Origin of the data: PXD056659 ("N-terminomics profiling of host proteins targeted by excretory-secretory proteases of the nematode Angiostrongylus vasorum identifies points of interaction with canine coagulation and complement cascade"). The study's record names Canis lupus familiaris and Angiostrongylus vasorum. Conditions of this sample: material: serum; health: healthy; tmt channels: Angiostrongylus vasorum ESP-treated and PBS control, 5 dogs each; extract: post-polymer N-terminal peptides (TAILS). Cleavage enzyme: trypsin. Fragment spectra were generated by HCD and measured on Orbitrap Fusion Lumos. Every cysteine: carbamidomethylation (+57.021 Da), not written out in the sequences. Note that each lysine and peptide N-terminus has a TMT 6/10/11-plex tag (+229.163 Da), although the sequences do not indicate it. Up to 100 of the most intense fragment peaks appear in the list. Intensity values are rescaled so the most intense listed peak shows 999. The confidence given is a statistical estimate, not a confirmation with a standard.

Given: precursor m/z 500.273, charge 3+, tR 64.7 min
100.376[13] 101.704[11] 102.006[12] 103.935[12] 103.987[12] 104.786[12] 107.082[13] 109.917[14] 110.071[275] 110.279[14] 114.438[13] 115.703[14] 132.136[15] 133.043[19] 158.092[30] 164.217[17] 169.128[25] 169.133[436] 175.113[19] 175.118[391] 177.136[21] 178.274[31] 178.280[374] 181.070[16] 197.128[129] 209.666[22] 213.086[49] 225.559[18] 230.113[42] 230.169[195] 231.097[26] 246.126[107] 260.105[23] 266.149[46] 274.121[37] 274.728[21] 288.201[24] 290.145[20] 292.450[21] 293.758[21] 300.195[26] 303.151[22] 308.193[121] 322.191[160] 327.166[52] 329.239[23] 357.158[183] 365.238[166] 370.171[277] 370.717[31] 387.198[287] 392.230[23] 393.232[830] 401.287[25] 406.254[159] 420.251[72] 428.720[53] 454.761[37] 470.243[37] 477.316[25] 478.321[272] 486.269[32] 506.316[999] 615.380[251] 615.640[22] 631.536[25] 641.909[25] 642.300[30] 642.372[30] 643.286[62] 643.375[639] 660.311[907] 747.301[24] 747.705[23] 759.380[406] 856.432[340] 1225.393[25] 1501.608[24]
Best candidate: YIHPVCLPDR
Certainty: firm, 99%
Chemical formula: C65[13C]4H108N17[15N]O17S
Monoisotopic mass: 1497.7965 Da
Intensity explained: 82%
Bonds covered: 8 of 9
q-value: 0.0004
From protein: Prothrombin (F2, A0A8C0PX10)
Precursor neutral mass: 1497.797 Da
Cleavage: one end was not made by the enzyme
Labelled peaks:
imm(H) 110.071
imm(C(cam)) 133.043
y(1)-NH3 158.092
PV-CO internal 169.133
y(1) 175.118
PV internal 197.128
PD internal 213.086
intact tag 230.169
CL-CO internal 246.126
VC internal 260.105
CL internal 274.121
y(2) 290.145
b(3)^2 322.191
PVC internal 357.158
a(1) 365.238
y(3)-NH3 370.171
b(4)^2 370.717
y(3) 387.198
b(1) 393.232
b(5)^2 420.251
y(7)^2 428.720
PVCL internal 470.243
a(2) 478.321
b(2) 506.316
a(3) 615.380
y(5)-H2O 642.300
y(5)-NH3 643.286
b(3) 643.375
y(5) 660.311
y(6) 759.380
y(7) 856.432